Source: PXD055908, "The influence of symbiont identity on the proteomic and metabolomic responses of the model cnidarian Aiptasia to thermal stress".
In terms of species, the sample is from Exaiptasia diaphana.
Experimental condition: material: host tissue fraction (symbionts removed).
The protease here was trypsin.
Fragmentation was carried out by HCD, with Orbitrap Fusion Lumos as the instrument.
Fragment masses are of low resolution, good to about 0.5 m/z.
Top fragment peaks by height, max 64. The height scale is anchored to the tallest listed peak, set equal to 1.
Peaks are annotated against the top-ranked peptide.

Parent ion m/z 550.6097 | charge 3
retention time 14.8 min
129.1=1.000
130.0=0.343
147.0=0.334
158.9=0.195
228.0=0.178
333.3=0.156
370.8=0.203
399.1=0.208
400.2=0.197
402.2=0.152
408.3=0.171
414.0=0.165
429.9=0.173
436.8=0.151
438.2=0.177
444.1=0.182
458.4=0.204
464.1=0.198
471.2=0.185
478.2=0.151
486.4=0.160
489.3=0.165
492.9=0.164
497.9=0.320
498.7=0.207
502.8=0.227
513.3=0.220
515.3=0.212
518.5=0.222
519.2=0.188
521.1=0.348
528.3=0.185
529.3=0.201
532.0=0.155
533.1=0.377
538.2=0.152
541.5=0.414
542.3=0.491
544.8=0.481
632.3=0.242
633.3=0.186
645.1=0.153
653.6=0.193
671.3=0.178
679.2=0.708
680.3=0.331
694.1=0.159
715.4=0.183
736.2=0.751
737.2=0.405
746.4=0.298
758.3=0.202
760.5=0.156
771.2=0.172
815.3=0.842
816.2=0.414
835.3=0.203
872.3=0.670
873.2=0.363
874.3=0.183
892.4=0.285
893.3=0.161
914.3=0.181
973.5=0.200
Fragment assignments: 147.0 (y1), 464.1 (y4), 679.2 (y6), 835.3 (y8), 892.4 (y9), 746.4 (y15^2+), 497.9 (y15^3+), 158.9 (b1), 402.2 (b3), 671.3 (b6), 758.3 (b7), 815.3 (b8), 408.3 (b8^2+), 872.3 (b9), 436.8 (b9^2+), 486.4 (b10^2+), 129.1 (y1-18), 228.0 (b2-18), 399.1 (b8-18^2+), 471.2 (a4), 544.8 (p-18^3+), 680.3 (y6 isotope), 816.2 (b8 isotope), 873.2 (b9 isotope), 893.3 (y9 isotope)
Top hit: [+57.0215]-TSRPATSGGVSQSTEK
Confidence: likely, 80%
Neutral mass: 1648.807 Da